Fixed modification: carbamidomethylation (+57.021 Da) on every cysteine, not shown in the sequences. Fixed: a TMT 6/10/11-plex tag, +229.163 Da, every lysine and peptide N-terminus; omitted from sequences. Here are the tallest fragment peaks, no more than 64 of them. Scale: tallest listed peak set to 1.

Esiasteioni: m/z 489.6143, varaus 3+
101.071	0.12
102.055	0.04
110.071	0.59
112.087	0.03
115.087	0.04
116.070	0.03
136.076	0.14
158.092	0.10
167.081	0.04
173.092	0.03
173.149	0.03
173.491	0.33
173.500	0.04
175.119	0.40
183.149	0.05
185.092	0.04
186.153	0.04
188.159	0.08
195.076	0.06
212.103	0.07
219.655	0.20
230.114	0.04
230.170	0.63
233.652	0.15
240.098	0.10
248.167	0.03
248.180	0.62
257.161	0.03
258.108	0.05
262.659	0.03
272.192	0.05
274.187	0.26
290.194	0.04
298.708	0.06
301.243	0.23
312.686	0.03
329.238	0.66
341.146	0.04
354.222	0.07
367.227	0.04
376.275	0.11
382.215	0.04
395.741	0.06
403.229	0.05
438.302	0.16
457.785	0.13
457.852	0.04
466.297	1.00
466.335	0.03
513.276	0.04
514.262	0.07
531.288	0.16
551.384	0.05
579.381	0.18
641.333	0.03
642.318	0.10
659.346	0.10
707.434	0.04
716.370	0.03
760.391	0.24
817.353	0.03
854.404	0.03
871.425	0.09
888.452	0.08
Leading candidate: VHLQTQQEVR [very high, 99%]
Modified residues: only the fixed ones
Bonds covered: 9 of 9
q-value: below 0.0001
Observed mass: 1465.821 Da
Order not shown by the fragments: none
Marked peaks:
ion	m/z
y1	175.119
y2	274.187
y3	403.229
y4	531.288
y5	659.346
y6	760.391
y7	888.452
b1	329.238
b2	466.297
b2++	233.652
b3	579.381
b3++	290.194
b4	707.434
b4++	354.222
y1-NH3	158.092
y2-NH3	257.161
y4-H2O	513.276
y4-NH3	514.262
y5-H2O	641.333
y5-NH3	642.318
y7-NH3	871.425
b5-H2O++	395.741
a1	301.243
a2	438.302
a3	551.384
internal QT-H2O	212.103
internal QT	230.114
internal QE-H2O	240.098
internal QE	258.108
immonium Q	101.071
immonium E	102.055
immonium H	110.071
immonium R-NH3	112.087
intact tag	230.170

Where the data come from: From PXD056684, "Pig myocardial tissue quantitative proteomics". Sampled organism(s): Sus scrofa domesticus. The sample: strain: Large White; material: myocardial tissue. The peptides result from digestion with trypsin. The peptide ions were fragmented by HCD; the mass spectrometer was Orbitrap Fusion.